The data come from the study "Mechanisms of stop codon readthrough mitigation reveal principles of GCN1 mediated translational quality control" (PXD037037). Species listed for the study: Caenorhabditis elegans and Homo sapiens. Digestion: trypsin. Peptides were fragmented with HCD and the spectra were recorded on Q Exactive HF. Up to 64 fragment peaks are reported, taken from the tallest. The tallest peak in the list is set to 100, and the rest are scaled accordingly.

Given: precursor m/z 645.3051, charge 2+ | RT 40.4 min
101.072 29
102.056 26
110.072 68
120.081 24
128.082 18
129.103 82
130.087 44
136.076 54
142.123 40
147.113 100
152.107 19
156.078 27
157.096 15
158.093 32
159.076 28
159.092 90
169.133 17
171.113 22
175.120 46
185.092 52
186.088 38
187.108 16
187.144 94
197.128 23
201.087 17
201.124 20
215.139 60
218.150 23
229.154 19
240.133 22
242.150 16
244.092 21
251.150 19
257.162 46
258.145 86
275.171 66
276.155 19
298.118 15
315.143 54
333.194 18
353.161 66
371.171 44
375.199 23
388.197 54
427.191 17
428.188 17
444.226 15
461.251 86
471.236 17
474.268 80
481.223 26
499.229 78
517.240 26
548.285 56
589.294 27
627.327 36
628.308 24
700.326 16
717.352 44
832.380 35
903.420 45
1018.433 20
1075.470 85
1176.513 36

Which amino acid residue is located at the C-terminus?
Alanine, written A.

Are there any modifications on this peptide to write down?
No modifications to list.

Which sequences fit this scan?
LTGDADQDVREA [99%]

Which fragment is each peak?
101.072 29 immonium Q
102.056 26 immonium E
110.072 68 none
120.081 24 none
128.082 18 none
129.103 82 none
130.087 44 none
136.076 54 none
142.123 40 none
147.113 100 none
152.107 19 none
156.078 27 none
157.096 15 none
158.093 32 none
159.076 28 none
159.092 90 none
169.133 17 none
171.113 22 none
175.120 46 none
185.092 52 none
186.088 38 none
187.108 16 none
187.144 94 a2
197.128 23 b2-H2O
201.087 17 y2-H2O
201.124 20 none
215.139 60 b2
218.150 23 none
229.154 19 none
240.133 22 none
242.150 16 none
244.092 21 int(GDA)
251.150 19 none
257.162 46 none
258.145 86 none
275.171 66 none
276.155 19 none
298.118 15 none
315.143 54 none
333.194 18 none
353.161 66 none
371.171 44 none
375.199 23 y3
388.197 54 none
427.191 17 none
428.188 17 none
444.226 15 none
461.251 86 none
471.236 17 none
474.268 80 y4
481.223 26 none
499.229 78 none
517.240 26 none
548.285 56 none
589.294 27 y5
627.327 36 none
628.308 24 none
700.326 16 y6-NH3
717.352 44 y6
832.380 35 y7
903.420 45 y8
1018.433 20 none
1075.470 85 y10
1176.513 36 y11

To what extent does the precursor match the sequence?
+4.7 ppm, based on a calculated m/z of 645.3020.

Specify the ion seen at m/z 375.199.
The peak at m/z 375.199 is y3: the last 3 residues (REA), charge 1+.

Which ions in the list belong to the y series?
y3, y4, y5, y6, y7, y8, y10 and y11.

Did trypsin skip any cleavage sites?
Cleavage was missed after R10, for a total of 1.